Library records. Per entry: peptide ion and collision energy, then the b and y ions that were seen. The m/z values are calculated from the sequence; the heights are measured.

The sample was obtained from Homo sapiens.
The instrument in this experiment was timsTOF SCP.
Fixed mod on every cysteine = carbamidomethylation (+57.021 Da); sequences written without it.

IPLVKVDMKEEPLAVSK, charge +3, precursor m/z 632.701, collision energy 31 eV
234.1448	50	y2
307.6972	58	y6 2+
404.2504	54	y4
423.2966	54	b4
436.7398	100	y8 2+
500.7873	81	y9 2+
512.8148	62	b9 2+
566.3076	99	y10 2+
614.3872	46	y6
641.8574	76	b11 2+
650.4600	44	b6
673.3552	8	y12 2+
690.3838	72	b12 2+
737.4027	82	y13 2+
743.4298	74	y7
765.4869	34	b7
782.4444	79	b14 2+
786.9369	97	y14 2+
843.4789	50	y15 2+
872.4724	40	y8
892.0053	24	y16 2+
896.5274	21	b8
1000.5673	30	y9

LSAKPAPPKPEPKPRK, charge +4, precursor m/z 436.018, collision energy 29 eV
284.6763	94	b6 2+
400.2667	53	y3
426.2585	97	y7 2+
497.3082	100	b5
568.3453	69	b6
625.4144	34	y5
1076.6575	47	y9

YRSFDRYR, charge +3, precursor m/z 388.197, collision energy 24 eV
247.6453	68	y3 2+
277.6397	70	b4 2+
320.1717	33	b2
338.1823	69	y2
407.2037	49	b3
413.2037	65	b6 2+
422.2090	79	y6 2+
494.7354	54	b7 2+
554.2722	19	b4
669.2991	100	b5
825.4002	43	b6

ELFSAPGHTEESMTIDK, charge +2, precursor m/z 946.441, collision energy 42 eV
262.1397	100	y2
375.2238	76	y3
390.2024	84	b3
476.2715	63	y4
477.2344	54	b4
548.2715	68	b5
645.3243	37	b6
694.3440	53	y6
823.3866	67	y7
839.4046	37	b8
940.4523	38	b9
952.4292	34	y8
1053.4769	37	y9
1247.5573	51	y11
1344.6100	7	y12

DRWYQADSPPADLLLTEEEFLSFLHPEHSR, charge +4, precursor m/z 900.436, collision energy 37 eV
272.1353	54	b2
375.1719	53	b5 2+
381.6857	68	y6 2+
410.6905	78	b6 2+
468.2039	100	b7 2+
511.7200	57	b8 2+
511.7620	90	y8 2+
555.2780	42	y9 2+
560.2463	78	b9 2+
608.7727	43	b10 2+
621.2780	36	b4
625.3052	11	y5
685.3542	46	y11 2+
701.8047	58	b12 2+
749.3365	42	b5
758.3468	47	b13 2+
762.3641	29	y6
814.3968	45	y13 2+
814.8888	44	b14 2+
871.4308	52	b15 2+
878.9181	27	y14 2+
921.9547	54	b16 2+
929.4420	38	y15 2+
935.4006	26	b7
985.9839	89	y16 2+
986.4760	64	b17 2+
1022.4326	78	b8
1042.5260	54	y17 2+
1099.0680	60	y18 2+
1119.4854	45	b9
1245.5948	50	b21 2+

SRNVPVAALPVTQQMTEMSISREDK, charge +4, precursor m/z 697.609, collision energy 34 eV
262.1397	17	y2
277.6559	52	b5 2+
327.1901	36	b6 2+
358.1833	20	b3
362.7086	53	b7 2+
398.2272	100	b8 2+
457.2518	10	b4
483.2397	24	y8 2+
598.2848	29	y10 2+
634.3155	26	y5
653.3729	24	b6
663.8051	28	y11 2+
667.3830	21	b13 2+
724.4100	44	b7
727.8344	51	y12 2+
747.3995	13	y6
791.8636	23	y13 2+
795.4471	15	b8
834.4316	20	y7
842.3875	46	y14 2+
891.9217	38	y15 2+
908.5312	42	b9
940.4481	42	y16 2+
977.4979	30	b18 2+
996.9901	19	y17 2+
1094.5146	18	y9

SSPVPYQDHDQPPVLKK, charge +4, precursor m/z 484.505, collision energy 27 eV
341.2365	100	y6 2+
371.1925	63	b4
487.3603	57	y4
584.4130	93	y5
652.8515	70	y11 2+
681.4658	92	y6
734.3832	74	y12 2+
782.9095	71	y13 2+
809.5244	16	y7
1061.6102	34	y9

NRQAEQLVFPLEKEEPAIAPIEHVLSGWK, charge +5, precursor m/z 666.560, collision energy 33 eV
333.1921	90	y2
364.1777	20	b6 2+
390.2136	64	y3
420.7198	100	b7 2+
470.2470	69	b4
470.2540	75	b8 2+
478.2534	45	y8 2+
583.3218	92	y10 2+
590.3297	56	y5
599.2896	60	b5
618.8404	74	y11 2+
689.3981	83	y6
727.3482	83	b6
759.4274	55	y14 2+
777.4254	49	b13 2+
826.4570	51	y7
840.4323	74	b7
939.5007	76	b8
955.4996	57	y8
1165.6365	47	y10

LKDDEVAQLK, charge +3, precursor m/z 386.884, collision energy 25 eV
242.1863	51	b2
260.1969	48	y2
357.2133	79	b3
386.1978	44	b7 2+
388.2554	61	y3
459.2324	34	y8 2+
459.2926	100	y4
472.2402	29	b4
558.3610	39	y5
601.2828	96	b5
700.3512	27	b6
771.3883	45	b7
802.4305	61	y7
917.4575	26	y8

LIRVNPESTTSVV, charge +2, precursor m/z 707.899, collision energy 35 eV
217.1547	47	y2
383.2765	35	b3
405.2344	61	y4
482.3449	28	b4
506.2820	20	y5
593.3141	12	y6
596.3879	100	b5
819.4094	57	y8
822.4832	94	b7
909.5153	53	b8
933.4524	52	y9
1010.5629	50	b9
1032.5208	69	y10
1111.6106	59	b10
1198.6426	56	b11